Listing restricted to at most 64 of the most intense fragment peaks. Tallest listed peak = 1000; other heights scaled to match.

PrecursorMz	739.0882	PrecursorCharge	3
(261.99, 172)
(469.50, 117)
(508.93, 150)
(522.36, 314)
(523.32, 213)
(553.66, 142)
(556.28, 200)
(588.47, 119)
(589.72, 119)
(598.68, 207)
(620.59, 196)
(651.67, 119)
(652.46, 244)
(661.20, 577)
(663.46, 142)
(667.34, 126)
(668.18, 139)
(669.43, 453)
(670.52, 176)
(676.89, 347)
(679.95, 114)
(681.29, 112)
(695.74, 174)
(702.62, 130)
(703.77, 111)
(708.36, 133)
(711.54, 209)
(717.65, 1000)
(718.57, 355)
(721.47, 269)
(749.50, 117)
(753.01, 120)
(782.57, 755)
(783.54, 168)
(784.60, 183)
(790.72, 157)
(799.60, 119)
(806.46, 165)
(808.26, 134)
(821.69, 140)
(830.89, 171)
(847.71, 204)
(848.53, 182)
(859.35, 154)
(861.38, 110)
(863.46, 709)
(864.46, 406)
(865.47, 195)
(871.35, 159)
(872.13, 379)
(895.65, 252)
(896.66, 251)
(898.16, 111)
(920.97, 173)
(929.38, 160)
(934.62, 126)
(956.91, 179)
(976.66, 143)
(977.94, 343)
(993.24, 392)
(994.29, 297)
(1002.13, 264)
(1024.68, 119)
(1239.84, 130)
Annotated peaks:
522.36 → y4
556.28 → b5
620.59 → b11(2+)
661.20 → y11(2+)
669.43 → b6
670.52 → b6 M+1
676.89 → b12(2+)
717.65 → y12(2+)
749.50 → y6
782.57 → b7
783.54 → b7 M+1
821.69 → y14-H2O(2+)
847.71 → b15(2+)
863.46 → y7
864.46 → y7 M+1
895.65 → b8
920.97 → b16(2+)
976.66 → y8
977.94 → b17(2+)
993.24 → y17-H2O(2+)
1002.13 → y17(2+)
1024.68 → b9
1239.84 → b11
Best candidate: LVETLLLIENTINNIFIDK, 99%
Formula: C102H171N23O31
Precursor mass error: -3.8 ppm
Matched intensity: 52%
Bonds covered: 12 of 18
Precursor neutral mass: 2214.243 Da

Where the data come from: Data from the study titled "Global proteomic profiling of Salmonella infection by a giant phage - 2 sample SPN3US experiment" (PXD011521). Digestion protease: trypsin. Mass spectrometer used: LTQ Orbitrap Velos. The fragment scans are low resolution (about ±0.5 m/z).